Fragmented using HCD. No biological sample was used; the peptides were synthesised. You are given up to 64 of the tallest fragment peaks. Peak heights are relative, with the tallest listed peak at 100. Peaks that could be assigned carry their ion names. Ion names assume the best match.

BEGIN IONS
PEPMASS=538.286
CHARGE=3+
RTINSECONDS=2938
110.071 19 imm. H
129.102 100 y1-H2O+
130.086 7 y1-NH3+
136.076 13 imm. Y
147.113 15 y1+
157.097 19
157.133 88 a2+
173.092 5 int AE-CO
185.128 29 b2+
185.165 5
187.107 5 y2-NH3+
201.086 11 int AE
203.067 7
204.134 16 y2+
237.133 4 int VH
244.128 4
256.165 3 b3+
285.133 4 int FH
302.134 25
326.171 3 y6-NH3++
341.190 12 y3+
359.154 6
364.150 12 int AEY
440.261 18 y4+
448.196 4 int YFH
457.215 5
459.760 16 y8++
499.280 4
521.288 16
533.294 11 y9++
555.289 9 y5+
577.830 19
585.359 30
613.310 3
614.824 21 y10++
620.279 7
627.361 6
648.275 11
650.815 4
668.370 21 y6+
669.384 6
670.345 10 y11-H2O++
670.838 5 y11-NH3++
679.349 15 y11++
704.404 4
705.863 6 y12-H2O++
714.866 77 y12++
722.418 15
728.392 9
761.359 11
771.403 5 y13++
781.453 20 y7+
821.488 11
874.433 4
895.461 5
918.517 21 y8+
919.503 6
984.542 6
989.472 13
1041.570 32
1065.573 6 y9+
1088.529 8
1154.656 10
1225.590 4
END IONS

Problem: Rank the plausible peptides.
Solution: ALAEYFHILDVHGK
ID confidence: 99%
Lower-ranked matches: none close